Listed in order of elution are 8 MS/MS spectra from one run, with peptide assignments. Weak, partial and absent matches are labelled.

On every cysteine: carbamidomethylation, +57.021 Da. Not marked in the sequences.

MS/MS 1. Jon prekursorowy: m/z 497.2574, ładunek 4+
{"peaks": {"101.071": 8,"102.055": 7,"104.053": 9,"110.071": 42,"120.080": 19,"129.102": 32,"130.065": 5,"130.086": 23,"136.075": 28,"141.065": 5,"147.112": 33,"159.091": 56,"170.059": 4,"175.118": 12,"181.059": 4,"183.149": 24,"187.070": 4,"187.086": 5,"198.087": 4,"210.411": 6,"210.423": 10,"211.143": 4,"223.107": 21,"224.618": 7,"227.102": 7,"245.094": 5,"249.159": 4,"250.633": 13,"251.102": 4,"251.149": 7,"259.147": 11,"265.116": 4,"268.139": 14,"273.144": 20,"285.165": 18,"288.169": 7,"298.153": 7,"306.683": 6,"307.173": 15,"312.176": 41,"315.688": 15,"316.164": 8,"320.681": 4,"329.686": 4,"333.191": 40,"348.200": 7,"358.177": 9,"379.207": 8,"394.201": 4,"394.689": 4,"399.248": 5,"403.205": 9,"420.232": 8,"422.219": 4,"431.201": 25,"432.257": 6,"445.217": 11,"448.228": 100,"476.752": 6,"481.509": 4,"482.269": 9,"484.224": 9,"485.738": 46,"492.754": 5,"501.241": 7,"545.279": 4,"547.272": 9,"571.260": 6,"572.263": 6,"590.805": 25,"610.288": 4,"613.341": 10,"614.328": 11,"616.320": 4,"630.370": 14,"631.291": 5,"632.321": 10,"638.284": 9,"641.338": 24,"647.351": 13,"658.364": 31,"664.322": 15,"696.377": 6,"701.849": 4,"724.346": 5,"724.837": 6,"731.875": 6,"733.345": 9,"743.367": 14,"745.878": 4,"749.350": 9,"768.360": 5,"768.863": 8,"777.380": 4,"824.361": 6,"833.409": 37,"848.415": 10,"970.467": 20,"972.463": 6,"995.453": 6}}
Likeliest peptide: QRYPIM[Oxidation]PIHGEGSAVWK selected as M+1 (0.99)
Modified residues: oxidation on M6 | Monoisotopic mass: 1983.9989 Da | Backbone bonds with an ion: 11 of 16 | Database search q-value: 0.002 | Order not fixed by the main ion series: Q1-R2, P7-I8, G10-E11, G12-A14
Peak assignments:
y1: 147.112
y2: 333.191
y3: 432.257
y6: 647.351
y8: 833.409
y9: 970.467
y9²⁺: 485.738
y11²⁺: 590.805
y11³⁺: 394.201
y12²⁺: 664.322
b2: 285.165
b3: 448.228
b3²⁺: 224.618
b4: 545.279
b4²⁺: 273.144
b5: 658.364
b5²⁺: 329.686
b6²⁺: 403.205
b14²⁺: 777.380
y1-H2O: 129.102
y1-NH3: 130.086
y2-NH3: 316.164
y12-CH4SO²⁺: 632.321
b2-NH3: 268.139
b3-NH3: 431.201
b5-NH3: 641.338
b5-H2O²⁺: 320.681
b6-NH3²⁺: 394.689
b13-NH3²⁺: 733.345
b14-NH3²⁺: 768.863
a1: 101.071
a3: 420.232
a5: 630.370
int PI-CO: 183.149
int GE: 187.070
int PI: 211.143
int M[Oxidation]P: 245.094
int IH: 251.149
int PIH: 348.200
int PIM[Oxidation]: 358.177
E immonium: 102.055
M immonium: 104.053
H immonium: 110.071
Y immonium: 136.075
W immonium: 159.091

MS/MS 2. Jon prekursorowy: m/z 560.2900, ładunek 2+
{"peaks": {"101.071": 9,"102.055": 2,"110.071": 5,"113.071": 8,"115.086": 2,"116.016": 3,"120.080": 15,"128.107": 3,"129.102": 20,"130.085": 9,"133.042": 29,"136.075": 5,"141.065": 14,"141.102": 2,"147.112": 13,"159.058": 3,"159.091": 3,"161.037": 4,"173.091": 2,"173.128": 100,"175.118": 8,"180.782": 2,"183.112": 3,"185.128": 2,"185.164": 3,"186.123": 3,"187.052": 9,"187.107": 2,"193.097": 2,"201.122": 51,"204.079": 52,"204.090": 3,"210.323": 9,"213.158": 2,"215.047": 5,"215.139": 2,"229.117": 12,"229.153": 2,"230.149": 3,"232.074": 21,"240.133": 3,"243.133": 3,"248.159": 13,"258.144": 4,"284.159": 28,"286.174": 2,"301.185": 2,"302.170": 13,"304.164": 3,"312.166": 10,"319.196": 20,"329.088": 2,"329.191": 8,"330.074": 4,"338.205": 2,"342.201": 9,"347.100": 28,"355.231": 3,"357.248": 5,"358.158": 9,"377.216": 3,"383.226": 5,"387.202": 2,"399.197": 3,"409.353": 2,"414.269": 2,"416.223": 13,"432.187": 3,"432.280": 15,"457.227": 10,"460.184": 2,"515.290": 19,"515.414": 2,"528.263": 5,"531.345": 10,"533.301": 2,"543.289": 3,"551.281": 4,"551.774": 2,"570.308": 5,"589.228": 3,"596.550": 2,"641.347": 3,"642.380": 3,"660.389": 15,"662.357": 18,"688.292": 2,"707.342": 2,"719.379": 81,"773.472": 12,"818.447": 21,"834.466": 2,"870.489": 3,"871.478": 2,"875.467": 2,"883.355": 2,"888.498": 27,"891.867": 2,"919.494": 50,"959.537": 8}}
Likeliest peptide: CADLEVLATK (0.99)
Modified residues: only the fixed ones | Monoisotopic mass: 1118.5642 Da | Backbone bonds with an ion: 9 of 9 | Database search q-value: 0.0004 | Order not fixed by the main ion series: none
Peak assignments:
y1: 147.112
y2: 248.159
y3: 319.196
y4: 432.280
y5: 531.345
y6: 660.389
y7: 773.472
y8: 888.498
y9: 959.537
b2: 232.074
b3: 347.100
b4: 460.184
b5: 589.228
b6: 688.292
y1-H2O: 129.102
y1-NH3: 130.085
y2-H2O: 230.149
y3-H2O: 301.185
y3-NH3: 302.170
y4-H2O: 414.269
y6-H2O: 642.380
y8-H2O: 870.489
y8-NH3: 871.478
b3-H2O: 329.088
a1: 133.042
a2: 204.079
a4: 432.187
parent-H2O²⁺: 551.281
parent-NH3²⁺: 551.774
int LAT: 286.174
int LEV: 342.201
int DLE: 358.158
int DLEV: 457.227
E immonium: 102.055

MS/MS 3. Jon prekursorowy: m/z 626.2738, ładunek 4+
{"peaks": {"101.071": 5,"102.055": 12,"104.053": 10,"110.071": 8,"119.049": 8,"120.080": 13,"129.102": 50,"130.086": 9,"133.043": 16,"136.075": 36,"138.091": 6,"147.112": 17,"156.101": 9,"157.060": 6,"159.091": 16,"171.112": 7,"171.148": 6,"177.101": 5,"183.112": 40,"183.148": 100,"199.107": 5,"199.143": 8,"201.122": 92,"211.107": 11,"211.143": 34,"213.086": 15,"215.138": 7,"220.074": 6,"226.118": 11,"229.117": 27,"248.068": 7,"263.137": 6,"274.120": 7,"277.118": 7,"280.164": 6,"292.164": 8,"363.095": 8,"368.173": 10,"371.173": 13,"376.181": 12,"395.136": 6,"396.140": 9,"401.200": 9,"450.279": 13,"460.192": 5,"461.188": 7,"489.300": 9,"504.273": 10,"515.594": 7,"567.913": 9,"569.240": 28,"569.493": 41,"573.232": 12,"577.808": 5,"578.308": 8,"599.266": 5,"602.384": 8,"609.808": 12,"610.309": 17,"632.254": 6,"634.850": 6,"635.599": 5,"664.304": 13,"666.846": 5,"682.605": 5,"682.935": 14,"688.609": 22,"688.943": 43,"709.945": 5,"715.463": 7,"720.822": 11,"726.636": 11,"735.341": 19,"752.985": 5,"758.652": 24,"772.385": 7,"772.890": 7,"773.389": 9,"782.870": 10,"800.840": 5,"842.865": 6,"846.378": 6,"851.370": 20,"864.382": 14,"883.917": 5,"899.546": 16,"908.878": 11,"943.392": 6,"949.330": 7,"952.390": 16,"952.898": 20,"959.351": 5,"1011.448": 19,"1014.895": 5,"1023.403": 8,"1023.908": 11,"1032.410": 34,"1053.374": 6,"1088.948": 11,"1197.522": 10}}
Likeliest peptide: EVPICSNTCDQWFEACKNDK selected as M+1 (0.75); else EVPICSN[Deamidated]TCDQWFEACKNDK (0.15)
Peak assignments (first sequence):
y1: 147.112
y3: 376.181
y4: 504.273
y5: 664.304
y6: 735.341
y6²⁺: 368.173
y7: 864.382
y8: 1011.448
y9: 1197.522
y9²⁺: 599.266
b2: 229.117
y1-H2O: 129.102
y1-NH3: 130.086
y7-H2O: 846.378
y16-NH3²⁺: 1023.403
b2-H2O: 211.107
a1: 102.055
a2: 201.122
int PIC: 371.173
Q immonium: 101.071
F immonium: 120.080
C(cam) immonium: 133.043
W immonium: 159.091
y16-NH3²⁺+i: 1023.908

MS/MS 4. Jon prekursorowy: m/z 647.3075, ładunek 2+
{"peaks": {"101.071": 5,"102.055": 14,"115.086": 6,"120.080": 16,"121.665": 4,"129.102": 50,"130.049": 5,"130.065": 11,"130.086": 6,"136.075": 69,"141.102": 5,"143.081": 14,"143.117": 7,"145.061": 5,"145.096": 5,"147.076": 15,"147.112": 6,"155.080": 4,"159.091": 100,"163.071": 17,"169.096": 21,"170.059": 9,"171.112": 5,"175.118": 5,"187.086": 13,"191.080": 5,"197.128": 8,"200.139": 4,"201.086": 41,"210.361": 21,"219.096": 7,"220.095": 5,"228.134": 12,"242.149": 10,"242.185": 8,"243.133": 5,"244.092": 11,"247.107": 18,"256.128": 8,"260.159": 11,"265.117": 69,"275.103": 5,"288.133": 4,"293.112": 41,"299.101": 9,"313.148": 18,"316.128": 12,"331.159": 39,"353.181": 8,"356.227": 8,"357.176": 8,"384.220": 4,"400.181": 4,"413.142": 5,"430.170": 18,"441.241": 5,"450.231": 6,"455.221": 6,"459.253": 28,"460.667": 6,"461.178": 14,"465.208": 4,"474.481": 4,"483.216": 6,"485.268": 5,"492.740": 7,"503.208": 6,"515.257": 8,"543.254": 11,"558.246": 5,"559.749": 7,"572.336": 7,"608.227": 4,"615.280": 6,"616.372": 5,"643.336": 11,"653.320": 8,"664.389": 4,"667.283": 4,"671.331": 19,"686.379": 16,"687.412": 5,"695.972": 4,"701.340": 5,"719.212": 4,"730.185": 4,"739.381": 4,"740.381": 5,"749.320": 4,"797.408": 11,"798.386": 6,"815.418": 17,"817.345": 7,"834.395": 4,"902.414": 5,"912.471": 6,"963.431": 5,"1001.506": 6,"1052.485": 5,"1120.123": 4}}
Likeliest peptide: EYWENLKPASG (0.99)
Modified residues: none | Monoisotopic mass: 1292.6037 Da | Backbone bonds with an ion: 7 of 10 | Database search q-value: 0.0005 | Order not fixed by the main ion series: E1-Y2, P8-A9, S10-G11
Peak assignments:
y2: 163.071
y4: 331.159
y5: 459.253
y6: 572.336
y7: 686.379
y8: 815.418
y9: 1001.506
b2: 293.112
b4: 608.227
y2-H2O: 145.061
y4-H2O: 313.148
y5-H2O: 441.241
y8-H2O: 797.408
y8-NH3: 798.386
y9-NH3²⁺: 492.740
b2-H2O: 275.103
b3-H2O: 461.178
b6-H2O: 817.345
a1: 102.055
a2: 265.117
int PA-CO: 141.102
int PA: 169.096
int NL-CO: 200.139
int NL: 228.134
int LK: 242.185
int EN: 244.092
int PAS: 256.128
int WE-CO: 288.133
int WE: 316.128
int NLK: 356.227
int ENL: 357.176
int KPAS: 384.220
int WEN: 430.170
int ENLK: 485.268
int WENL: 543.254
Y immonium: 136.075
W immonium: 159.091

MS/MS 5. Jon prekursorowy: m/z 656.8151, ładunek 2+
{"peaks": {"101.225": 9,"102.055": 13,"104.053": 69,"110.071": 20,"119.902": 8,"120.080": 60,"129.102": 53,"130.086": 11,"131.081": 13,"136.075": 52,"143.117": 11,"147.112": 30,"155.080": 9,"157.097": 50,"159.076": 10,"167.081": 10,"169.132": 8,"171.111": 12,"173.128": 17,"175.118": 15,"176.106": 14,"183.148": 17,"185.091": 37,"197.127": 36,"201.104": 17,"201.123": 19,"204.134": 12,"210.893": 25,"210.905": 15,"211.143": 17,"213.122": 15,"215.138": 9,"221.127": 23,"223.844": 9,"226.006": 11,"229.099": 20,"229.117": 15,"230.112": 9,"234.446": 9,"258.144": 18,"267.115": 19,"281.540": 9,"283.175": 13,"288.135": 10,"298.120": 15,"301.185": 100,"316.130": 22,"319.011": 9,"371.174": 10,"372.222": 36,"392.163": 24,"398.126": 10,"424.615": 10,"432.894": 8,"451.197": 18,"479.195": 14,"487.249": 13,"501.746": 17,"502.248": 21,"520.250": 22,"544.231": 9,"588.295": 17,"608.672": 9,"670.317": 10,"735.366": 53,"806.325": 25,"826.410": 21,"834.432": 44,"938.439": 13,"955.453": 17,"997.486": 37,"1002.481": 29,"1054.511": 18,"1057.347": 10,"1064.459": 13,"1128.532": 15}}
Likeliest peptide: SPMYVFTDAPGK (0.99)
Modified residues: none | Monoisotopic mass: 1311.6169 Da | Backbone bonds with an ion: 10 of 11 | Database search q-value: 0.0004 | Order not fixed by the main ion series: S1-P2
Peak assignments:
y1: 147.112
y2: 204.134
y3: 301.185
y4: 372.222
y5: 487.249
y6: 588.295
y7: 735.366
y8: 834.432
y9: 997.486
y10: 1128.532
b2: 185.091
b3: 316.130
b4: 479.195
y1-H2O: 129.102
y1-NH3: 130.086
y3-H2O: 283.175
b2-H2O: 167.081
b3-H2O: 298.120
a2: 157.097
a3: 288.135
a4: 451.197
int PG: 155.080
int PM-CO: 201.104
int PM: 229.099
int PMY: 392.163
M immonium: 104.053
F immonium: 120.080
Y immonium: 136.075

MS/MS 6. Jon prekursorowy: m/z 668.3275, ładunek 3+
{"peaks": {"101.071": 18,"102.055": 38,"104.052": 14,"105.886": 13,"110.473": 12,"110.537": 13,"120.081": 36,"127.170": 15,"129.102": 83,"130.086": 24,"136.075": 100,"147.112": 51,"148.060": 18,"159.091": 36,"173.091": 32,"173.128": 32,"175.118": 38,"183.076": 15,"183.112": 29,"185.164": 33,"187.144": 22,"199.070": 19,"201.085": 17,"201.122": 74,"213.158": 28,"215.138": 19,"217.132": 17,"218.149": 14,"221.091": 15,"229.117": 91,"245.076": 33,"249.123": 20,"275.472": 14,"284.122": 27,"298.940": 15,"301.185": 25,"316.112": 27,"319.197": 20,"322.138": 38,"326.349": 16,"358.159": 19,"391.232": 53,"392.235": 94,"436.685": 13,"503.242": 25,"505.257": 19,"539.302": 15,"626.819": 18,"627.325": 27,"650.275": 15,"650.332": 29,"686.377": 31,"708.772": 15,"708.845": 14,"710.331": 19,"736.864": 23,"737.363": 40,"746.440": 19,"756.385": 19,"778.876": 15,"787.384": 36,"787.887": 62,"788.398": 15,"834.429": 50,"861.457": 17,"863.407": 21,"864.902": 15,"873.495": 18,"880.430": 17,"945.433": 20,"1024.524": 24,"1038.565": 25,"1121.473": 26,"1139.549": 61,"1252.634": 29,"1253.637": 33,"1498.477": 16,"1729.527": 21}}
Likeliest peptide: LN[Deamidated]EATGYIDYDKLGETAK selected as M+1 (0.90)
Modified residues: deamidation on N2 | Monoisotopic mass: 2000.9579 Da | Backbone bonds with an ion: 13 of 17 | Order not fixed by the main ion series: L1-N2, G6-Y7, K12-L13, G14-E15
Peak assignments:
y1: 147.112
y2: 218.149
y3: 319.197
y5: 505.257
y7: 746.440
y8: 861.457
y9: 1024.524
y10: 1139.549
y11: 1252.634
y11²⁺: 626.819
y13²⁺: 736.864
y14²⁺: 787.384
b2: 229.117
b3: 358.159
b8: 863.407
y1-H2O: 129.102
y1-NH3: 130.086
y3-H2O: 301.185
y14-NH3²⁺: 778.876
a2: 201.122
int N[Deamidated]EA: 316.112
int TGY: 322.138
E immonium: 102.055
Y immonium: 136.075
y11²⁺+i: 627.325
y13²⁺+i: 737.363
y14²⁺+i: 787.887
y11+i: 1253.637

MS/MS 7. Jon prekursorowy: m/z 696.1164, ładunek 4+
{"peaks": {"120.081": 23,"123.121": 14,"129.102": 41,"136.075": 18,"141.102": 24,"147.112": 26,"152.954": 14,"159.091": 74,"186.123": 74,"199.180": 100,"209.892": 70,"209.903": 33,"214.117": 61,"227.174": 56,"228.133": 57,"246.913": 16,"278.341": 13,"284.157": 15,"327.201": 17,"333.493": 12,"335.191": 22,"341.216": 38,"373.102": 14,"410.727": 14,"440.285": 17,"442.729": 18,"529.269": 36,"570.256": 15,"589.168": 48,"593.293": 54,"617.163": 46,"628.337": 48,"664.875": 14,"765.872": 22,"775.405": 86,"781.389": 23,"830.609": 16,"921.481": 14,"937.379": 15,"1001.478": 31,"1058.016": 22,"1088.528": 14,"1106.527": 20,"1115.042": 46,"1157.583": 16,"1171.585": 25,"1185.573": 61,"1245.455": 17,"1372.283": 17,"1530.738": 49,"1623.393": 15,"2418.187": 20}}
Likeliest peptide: IINVININDNKPTFPGEEGGQIDRK (0.90)
Modified residues: none | Monoisotopic mass: 2780.4457 Da | Backbone bonds with an ion: 10 of 24 | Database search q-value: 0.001 | Order not fixed by the main ion series: N8-K11, P12-F14, G16-R24
Peak assignments:
y1: 147.112
y10: 1088.528
y11: 1185.573
y11²⁺: 593.293
y14: 1530.738
y14²⁺: 765.872
y18²⁺: 1001.478
y19²⁺: 1058.016
y20²⁺: 1115.042
y21²⁺: 1171.585
y21³⁺: 781.389
b2: 227.174
b3: 341.216
b4: 440.285
y1-H2O: 129.102
y8-H2O²⁺: 442.729
y20-NH3²⁺: 1106.527
a2: 199.180
int INV: 327.201
F immonium: 120.081

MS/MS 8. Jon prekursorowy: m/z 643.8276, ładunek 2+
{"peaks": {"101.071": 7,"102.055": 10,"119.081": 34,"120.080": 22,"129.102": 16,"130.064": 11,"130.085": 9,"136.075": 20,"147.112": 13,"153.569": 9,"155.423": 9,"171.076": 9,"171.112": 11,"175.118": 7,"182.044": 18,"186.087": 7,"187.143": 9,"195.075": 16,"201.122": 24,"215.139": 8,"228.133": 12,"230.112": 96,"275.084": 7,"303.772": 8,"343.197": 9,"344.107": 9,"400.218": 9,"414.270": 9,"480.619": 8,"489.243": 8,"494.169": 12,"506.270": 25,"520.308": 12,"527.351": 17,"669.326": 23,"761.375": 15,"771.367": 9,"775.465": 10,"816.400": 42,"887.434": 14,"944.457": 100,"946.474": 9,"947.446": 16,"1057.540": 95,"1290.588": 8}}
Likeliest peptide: TQLGAFYPFSR (0.99)
Modified residues: none | Monoisotopic mass: 1285.6455 Da | Backbone bonds with an ion: 7 of 10 | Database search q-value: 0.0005 | Order not fixed by the main ion series: T1-Q2, P8-S10
Peak assignments:
y1: 175.118
y4: 506.270
y5: 669.326
y6: 816.400
y7: 887.434
y8: 944.457
y9: 1057.540
b2: 230.112
b3: 343.197
b4: 400.218
y4-NH3: 489.243
int LG: 171.112
Q immonium: 101.071
F immonium: 120.080
Y immonium: 136.075

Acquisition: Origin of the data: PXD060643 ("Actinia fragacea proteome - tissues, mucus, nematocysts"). The sample analysed here came from Actinia fragacea. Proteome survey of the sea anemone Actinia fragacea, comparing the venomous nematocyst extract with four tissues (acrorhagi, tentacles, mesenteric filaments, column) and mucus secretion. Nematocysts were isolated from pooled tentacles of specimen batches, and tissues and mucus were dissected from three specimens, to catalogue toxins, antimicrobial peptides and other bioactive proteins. Experimental condition: extract: SDT buffer protein extract, trypsin digest. Protease for the digest: trypsin. Run on Q Exactive HF.